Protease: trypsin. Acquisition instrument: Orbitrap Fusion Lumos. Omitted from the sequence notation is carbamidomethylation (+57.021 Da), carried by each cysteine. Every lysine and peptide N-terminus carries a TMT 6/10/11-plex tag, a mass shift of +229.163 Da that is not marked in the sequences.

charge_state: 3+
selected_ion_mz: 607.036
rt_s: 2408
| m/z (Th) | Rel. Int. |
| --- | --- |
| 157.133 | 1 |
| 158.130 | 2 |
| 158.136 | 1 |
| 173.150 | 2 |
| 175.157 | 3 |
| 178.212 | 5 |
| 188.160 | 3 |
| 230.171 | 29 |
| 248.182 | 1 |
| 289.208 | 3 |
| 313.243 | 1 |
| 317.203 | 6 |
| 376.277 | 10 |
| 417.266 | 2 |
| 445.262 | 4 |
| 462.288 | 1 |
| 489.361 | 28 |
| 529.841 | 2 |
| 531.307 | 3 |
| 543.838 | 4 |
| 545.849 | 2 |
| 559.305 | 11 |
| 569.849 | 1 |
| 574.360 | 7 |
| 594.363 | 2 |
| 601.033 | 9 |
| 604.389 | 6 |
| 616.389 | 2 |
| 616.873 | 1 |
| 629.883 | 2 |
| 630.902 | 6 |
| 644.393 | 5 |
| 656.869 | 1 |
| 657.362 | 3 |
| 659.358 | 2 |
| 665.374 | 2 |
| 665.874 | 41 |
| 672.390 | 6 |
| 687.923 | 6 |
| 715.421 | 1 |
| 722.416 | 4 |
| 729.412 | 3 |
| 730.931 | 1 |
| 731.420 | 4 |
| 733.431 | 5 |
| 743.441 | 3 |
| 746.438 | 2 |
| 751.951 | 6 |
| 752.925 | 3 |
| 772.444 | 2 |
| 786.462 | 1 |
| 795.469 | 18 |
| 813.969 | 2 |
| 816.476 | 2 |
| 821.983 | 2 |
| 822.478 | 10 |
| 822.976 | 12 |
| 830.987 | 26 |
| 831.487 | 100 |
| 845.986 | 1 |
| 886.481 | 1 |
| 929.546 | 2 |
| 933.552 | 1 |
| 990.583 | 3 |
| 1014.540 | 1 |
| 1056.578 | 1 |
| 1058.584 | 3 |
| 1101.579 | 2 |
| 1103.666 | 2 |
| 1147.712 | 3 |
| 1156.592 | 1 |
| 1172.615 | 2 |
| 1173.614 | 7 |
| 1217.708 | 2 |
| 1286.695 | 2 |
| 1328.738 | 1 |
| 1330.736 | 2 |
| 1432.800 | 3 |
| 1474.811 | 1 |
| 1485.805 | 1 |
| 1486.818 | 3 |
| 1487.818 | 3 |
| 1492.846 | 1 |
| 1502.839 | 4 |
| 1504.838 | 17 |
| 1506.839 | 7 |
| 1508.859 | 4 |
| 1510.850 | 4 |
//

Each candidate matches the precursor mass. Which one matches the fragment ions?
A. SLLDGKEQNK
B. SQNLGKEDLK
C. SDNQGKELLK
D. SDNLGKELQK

B; SQNLGKEDLK.

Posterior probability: 0.99
Matched peaks:
665.874 → b8++
230.171 → cleaved tag
489.361 → y2
559.305 → b3
376.277 → y1
601.033 → prec-H2O+++
574.360 → y6++
687.923 → y8++
604.389 → y3
317.203 → b1
630.902 → y7++
672.390 → b4
751.951 → y9++
733.431 → y4
644.393 → a4
543.838 → b6++
722.416 → b9++
445.262 → b2
289.208 → a1
531.307 → a3
1147.712 → y6
657.362 → b8-NH3++
729.412 → b5
743.441 → y9-NH3++
659.358 → internal GKED
545.849 → y5++
1330.736 → b8
417.266 → a2
656.869 → b8-H2O++
715.421 → y4-H2O